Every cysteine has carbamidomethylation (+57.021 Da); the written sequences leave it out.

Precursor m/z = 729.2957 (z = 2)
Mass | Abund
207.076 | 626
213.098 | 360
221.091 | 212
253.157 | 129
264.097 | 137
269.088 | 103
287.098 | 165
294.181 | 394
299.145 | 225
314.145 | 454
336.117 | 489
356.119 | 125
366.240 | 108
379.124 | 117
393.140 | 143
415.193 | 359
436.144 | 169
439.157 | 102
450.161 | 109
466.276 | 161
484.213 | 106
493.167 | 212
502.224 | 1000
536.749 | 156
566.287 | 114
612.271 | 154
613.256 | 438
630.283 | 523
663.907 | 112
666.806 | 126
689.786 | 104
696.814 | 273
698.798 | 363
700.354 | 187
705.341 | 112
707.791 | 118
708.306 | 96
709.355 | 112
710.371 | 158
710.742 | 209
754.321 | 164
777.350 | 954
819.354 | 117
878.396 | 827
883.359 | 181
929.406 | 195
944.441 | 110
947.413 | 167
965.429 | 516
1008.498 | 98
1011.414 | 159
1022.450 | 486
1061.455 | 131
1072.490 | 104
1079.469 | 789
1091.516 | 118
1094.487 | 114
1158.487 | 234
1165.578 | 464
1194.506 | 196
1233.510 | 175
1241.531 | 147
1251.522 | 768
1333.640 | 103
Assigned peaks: b1 at 207.076 | y2 at 213.098 | b2 at 264.097 | GDGG internal at 287.098 | y3 at 314.145 | b3 at 379.124 | y4 at 415.193 | b4 at 436.144 | y5-H2O at 484.213 | b5 at 493.167 | y5 at 502.224 | y6-H2O at 612.271 | y6-NH3 at 613.256 | y6 at 630.283 | y7 at 777.350 | y8 at 878.396 | y9-H2O at 947.413 | y9 at 965.429 | y10 at 1022.450 | y11-H2O at 1061.455 | y11 at 1079.469 | y12 at 1194.506 | y13-H2O at 1233.510 | y13 at 1251.522
Rank 1: [+43.0058]-YGDGGSTFQSTTGH (99%)
Elemental formula: C60H84N18O25
Mass error: -5.9 ppm
Bonds covered: 12 of 13
From protein: Heterogeneous nuclear ribonucleoprotein H (HNRNPH1, P31943)
Residues: 276-289
Protein's organism: Homo sapiens
Precursor neutral mass: 1456.577 Da

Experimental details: The sample was prepared from Homo sapiens. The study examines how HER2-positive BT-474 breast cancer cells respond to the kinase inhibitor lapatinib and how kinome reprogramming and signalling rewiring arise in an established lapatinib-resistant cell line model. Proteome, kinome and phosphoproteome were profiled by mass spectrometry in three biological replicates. The method of fragmentation was HCD.